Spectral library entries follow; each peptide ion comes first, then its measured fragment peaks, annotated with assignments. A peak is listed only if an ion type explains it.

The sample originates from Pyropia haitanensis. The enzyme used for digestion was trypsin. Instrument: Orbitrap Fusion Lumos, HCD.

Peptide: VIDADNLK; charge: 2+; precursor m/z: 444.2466
• 129.102 [12.3] <y(1)-H2O>
• 130.086 [8.3] <y(1)-NH3>
• 147.113 [22.9] <y(1)>
• 185.165 [92.2] <a(2)>
• 213.160 [12.3] <b(2)>
• 260.198 [14.2] <y(2)>
• 300.155 [3.4] <int IDA>
• 301.116 [5.4] <int ADN>
• 302.100 [8.8] <int DAD>
• 310.177 [23.3] <b(3)-H2O>
• 328.188 [3.1] <b(3)>
• 357.214 [5.6] <y(3)-NH3>
• 374.242 [15.9] <y(3)>
• 416.143 [23.4] <int DADN>
• 472.242 [3.3] <y(4)-NH3>
• 489.267 [7.9] <y(4)>
• 560.305 [26.3] <y(5)>
• 657.317 [3.9] <y(6)-H2O>
• 658.307 [7.5] <y(6)-NH3>
• 675.332 [100.0] <y(6)>
• 788.418 [24.4] <y(7)>
Posterior probability: 99%

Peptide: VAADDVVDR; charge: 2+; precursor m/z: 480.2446
• 115.086 [5.0] <int AA-CO>
• 143.080 [5.0] <int AA>
• 143.118 [47.0] <a(2)>
• 171.113 [40.1] <b(2)>
• 175.119 [18.1] <y(1)>
• 187.071 [4.5] <int AD>
• 290.146 [4.7] <y(2)>
• 302.098 [4.1] <int ADD>
• 389.213 [12.2] <y(3)>
• 488.285 [23.3] <y(4)>
• 603.312 [38.0] <y(5)>
• 718.340 [36.5] <y(6)>
• 789.377 [100.0] <y(7)>
• 860.415 [67.8] <y(8)>
Posterior probability: 99%